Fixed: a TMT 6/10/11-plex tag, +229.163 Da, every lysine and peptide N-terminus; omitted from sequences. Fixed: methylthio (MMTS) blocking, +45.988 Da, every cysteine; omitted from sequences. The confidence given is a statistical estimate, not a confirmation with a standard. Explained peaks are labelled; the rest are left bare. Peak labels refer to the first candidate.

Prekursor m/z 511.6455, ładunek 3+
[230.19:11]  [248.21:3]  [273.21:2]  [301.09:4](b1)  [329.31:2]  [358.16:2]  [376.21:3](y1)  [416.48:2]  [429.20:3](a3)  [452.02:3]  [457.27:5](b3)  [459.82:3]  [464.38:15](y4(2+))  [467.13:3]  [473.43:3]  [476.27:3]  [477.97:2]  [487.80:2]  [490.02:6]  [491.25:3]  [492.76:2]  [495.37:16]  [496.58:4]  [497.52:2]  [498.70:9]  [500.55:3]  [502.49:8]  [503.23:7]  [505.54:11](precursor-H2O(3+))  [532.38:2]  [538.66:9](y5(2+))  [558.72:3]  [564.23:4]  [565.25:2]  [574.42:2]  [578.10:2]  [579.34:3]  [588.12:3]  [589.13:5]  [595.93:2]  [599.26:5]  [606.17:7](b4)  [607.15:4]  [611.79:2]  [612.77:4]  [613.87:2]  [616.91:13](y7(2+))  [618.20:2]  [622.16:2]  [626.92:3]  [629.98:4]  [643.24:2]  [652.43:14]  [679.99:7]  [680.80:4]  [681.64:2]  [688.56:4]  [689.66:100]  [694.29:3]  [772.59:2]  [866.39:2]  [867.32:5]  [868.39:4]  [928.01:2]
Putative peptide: AGVCPPKK
Assignment confidence: very likely
Modifications: only the fixed ones
Mass error: -2.6 ppm
Intensity explained: 18%
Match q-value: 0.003
Protein's organism: Homo sapiens
Measured neutral mass: 1531.915 Da

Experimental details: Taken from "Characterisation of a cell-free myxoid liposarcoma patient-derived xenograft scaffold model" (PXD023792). The sample is from Homo sapiens. The sample: material: decellularised tumour scaffold; clinical group: myxoid liposarcoma. Digestion enzyme: trypsin. For these measurements the instrument was Orbitrap Fusion and fragmentation was done by CID. MS2 resolution: low (0.5 m/z tolerance).